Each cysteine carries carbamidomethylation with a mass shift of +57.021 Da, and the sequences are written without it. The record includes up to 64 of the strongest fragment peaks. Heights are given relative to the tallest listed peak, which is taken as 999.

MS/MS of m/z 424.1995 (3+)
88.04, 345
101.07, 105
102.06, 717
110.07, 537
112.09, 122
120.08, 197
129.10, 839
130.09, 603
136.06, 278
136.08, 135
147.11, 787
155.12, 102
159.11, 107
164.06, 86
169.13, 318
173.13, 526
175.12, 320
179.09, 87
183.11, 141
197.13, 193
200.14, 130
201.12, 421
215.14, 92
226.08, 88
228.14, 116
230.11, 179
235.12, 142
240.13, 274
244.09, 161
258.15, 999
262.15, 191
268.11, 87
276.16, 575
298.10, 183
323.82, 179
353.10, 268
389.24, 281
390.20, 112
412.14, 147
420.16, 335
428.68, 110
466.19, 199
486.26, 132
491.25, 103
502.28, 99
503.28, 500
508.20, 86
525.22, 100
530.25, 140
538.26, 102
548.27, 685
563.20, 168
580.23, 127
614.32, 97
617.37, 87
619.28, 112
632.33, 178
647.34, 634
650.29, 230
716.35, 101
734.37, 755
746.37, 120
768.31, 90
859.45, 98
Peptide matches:
  NCHLNENIEK, firm
Modifications: only the fixed ones
Monoisotopic mass: 1269.5772 Da
Precursor error: -0.4 ppm
Backbone bonds with an ion: 7 of 9
Neutral mass: 1269.577 Da
Interpreted peaks:
102.06 → immonium E
110.07 → immonium H
129.10 → y1-18
130.09 → y1-17
147.11 → y1
258.15 → y2-18
276.16 → y2
389.24 → y3
412.14 → b3
486.26 → y4-17
503.28 → y4
508.20 → b4-17
525.22 → b4
614.32 → y5-18
632.33 → y5
746.37 → y6
768.31 → b6
859.45 → y7
Likely also present: LSVGTNEK (2+, m/z 424.23): b2 201.12, y3 390.20, y4 491.25, y5 548.27, y6 647.34, y7 734.37

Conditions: The sample material stems from Homo sapiens. Recorded for this sample: time: 3 h; method: label-free. The peptides come from proteins digested with trypsin. Note that fragmentation was by HCD.